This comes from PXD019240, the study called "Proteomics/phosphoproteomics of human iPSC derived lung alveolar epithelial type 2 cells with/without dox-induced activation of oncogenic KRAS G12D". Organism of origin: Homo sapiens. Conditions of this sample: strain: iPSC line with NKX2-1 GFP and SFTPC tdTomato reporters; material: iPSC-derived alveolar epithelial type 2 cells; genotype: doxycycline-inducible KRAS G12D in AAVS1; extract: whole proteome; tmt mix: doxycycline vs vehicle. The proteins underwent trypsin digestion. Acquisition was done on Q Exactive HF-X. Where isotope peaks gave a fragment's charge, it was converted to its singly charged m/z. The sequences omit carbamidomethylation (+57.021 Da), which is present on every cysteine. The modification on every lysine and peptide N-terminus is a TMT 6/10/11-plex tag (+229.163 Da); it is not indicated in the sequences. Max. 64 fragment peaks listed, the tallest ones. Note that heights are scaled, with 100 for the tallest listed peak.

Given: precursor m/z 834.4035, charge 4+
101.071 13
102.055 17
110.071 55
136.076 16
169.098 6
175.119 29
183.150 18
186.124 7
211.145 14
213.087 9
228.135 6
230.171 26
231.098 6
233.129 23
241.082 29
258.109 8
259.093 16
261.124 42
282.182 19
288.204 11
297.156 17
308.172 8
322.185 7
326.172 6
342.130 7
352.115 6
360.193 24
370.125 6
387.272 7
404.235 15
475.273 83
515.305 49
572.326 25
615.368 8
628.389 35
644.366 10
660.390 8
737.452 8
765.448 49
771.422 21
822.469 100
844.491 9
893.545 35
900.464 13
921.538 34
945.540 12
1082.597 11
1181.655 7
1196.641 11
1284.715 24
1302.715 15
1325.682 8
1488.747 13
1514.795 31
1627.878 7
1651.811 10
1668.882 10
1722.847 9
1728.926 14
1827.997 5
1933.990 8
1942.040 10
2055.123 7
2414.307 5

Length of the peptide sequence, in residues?
The peptide has 27 residues.

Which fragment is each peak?
imm(Q) (101.071), imm(E) (102.055), imm(H) (110.071), imm(Y) (136.076), y1 (175.119), intact tag (230.171), internal PLA (282.182), internal PAQ (297.156), internal DPL (326.172), internal EDP (342.130), y3 (387.272), b2 (404.235), b3 (475.273), b4 (572.326), b6 (771.422), y7 (844.491), b7 (900.464), y8 (945.540), y9 (1082.597), y10 (1196.641), y11 (1325.682), y12 (1488.747), y13 (1651.811), y14 (1722.847)

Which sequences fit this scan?
SSAPAQEEEEDPLAYYENHTSQIEIVR, 0.99

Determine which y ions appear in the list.
y1, y3, y7, y8, y9, y10, y11, y12, y13 and y14.

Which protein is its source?
Inositol 1,4,5-trisphosphate-gated calcium channel ITPR3 (ITPR3, Q14573), residues 2102 to 2128.